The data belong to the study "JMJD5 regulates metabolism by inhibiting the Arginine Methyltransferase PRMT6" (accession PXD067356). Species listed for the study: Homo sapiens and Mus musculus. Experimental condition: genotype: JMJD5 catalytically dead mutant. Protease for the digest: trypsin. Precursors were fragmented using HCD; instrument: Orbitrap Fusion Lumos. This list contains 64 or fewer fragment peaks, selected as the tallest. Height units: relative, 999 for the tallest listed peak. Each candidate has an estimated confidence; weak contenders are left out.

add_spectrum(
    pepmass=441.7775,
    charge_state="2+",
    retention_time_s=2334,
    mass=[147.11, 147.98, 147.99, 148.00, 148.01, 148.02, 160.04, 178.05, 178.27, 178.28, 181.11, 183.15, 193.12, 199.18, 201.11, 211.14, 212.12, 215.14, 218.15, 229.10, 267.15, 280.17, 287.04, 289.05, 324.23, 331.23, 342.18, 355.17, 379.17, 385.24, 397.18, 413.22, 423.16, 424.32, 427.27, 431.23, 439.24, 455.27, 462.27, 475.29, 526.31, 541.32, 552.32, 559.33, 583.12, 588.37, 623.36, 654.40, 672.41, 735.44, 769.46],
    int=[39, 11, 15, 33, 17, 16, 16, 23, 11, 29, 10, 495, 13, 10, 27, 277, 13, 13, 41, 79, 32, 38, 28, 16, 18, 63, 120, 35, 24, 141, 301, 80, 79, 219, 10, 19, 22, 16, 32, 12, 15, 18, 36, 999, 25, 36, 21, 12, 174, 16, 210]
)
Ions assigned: 147.11 -> y1 | 218.15 -> y2 | 331.23 -> y3 | 462.27 -> y4 | 559.33 -> y5 | 280.17 -> y5++ | 672.41 -> y6 | 769.46 -> y7 | 385.24 -> y7++ | 211.14 -> b2 | 324.23 -> b3 | 552.32 -> b5 | 183.15 -> a2 | 201.11 -> int PM-CO | 229.10 -> int PM | 342.18 -> int IPM | 413.22 -> int PMIA | 439.24 -> int PIPM | 455.27 -> int IPMI | 623.36 -> int PIPMIA
Suggested sequence: LPIPMIAK (99%)
PTMs: none; Formula: C42H75N9O9S; Calculated mass: 881.5408 Da; Matched intensity: 72%; Source protein: Serine/threonine-protein kinase greatwall (MASTL, Q96GX5); Position in protein: 523-530; Protein's organism: Homo sapiens